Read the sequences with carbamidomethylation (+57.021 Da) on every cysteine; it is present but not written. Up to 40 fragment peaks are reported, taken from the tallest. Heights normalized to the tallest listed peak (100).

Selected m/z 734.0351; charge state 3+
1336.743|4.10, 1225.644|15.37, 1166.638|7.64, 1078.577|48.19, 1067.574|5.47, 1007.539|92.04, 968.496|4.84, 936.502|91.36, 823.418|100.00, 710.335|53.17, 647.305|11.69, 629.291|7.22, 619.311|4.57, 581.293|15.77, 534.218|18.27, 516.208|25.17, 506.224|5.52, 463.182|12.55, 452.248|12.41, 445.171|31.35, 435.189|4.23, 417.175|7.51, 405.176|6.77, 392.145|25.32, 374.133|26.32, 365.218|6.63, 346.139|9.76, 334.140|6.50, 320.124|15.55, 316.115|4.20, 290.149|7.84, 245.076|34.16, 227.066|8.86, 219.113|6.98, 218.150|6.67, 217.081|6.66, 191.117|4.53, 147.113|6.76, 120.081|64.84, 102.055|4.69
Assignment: DGFVMGEGAGIVVLEELEHAK
Probability correct: 0.90
Monoisotopic mass: 2199.0882 Da; Precursor error: -2.1 ppm; Intensity explained: 14%; Backbone bonds with an ion: 7 of 20; Observed mass: 2199.083 Da
Fragment ions:
102.055  Imm-E
120.081  Imm-F
147.113  y1
218.150  y2
320.124  b3
968.496  y8
1067.574  y9
1166.638  y10
1336.743  y12

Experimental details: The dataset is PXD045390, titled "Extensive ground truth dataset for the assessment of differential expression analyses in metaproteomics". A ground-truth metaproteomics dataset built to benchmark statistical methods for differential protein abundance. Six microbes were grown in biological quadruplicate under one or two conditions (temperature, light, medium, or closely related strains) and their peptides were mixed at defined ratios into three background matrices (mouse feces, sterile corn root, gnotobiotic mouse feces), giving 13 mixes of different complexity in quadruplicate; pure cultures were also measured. The peptides result from digestion with trypsin. Mass spectrometer Orbitrap Exploris 480, fragmentation HCD.